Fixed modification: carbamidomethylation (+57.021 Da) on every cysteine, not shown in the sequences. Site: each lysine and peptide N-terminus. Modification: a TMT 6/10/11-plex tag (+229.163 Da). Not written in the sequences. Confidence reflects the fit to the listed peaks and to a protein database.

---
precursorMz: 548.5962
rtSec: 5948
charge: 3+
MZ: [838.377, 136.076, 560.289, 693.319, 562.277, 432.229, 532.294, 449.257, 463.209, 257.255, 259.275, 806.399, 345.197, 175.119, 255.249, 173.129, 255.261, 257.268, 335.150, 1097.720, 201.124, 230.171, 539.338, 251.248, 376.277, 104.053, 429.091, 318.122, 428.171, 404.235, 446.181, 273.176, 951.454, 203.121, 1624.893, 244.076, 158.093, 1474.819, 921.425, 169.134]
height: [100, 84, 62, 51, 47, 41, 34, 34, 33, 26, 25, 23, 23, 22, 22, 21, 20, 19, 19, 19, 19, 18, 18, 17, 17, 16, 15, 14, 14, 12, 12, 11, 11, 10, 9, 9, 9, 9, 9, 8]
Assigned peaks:
y1 +R 175.119
y2 +C 335.150
y3 +Q 463.209
y4 +V 562.277
y5 +M 693.319
y6 +L 806.399
y7 +D 921.425
b1 +D 345.197
b2 +S 432.229
b3 +Q 560.289
b5 +YD 838.377
b6 +L 951.454
y1-NH3 158.093
y2-NH3 318.122
y3-NH3 446.181
a2 404.235
a3 532.294
Imm-M 104.053
Imm-Y 136.076
tag ion 230.171
Candidate: DSQYDLMVQCR
Est. probability: 99%
PTMs: only the fixed ones; Calculated monoisotopic mass: 1642.7646 Da; Precursor mass error: +1.3 ppm; Intensity explained: 65%; Cleavages seen: 10 of 10; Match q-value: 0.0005; Observed mass: 1642.767 Da; Residues the ladder does not order: none

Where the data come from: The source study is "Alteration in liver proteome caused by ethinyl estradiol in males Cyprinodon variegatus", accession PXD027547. Organism(s): Cyprinodon variegatus. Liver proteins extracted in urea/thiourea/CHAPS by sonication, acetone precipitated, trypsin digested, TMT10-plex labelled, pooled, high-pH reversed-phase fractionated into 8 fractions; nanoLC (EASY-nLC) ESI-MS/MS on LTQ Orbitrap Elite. The sample: run type: fraction series; material: liver; sex: male; TMT mix: 5 ethinyl estradiol 100 ng/L pools and 5 solvent control (DMSO) pools; time: 7 days exposure. Enzymatic digestion was performed using trypsin. These spectra were measured on LTQ Orbitrap Elite.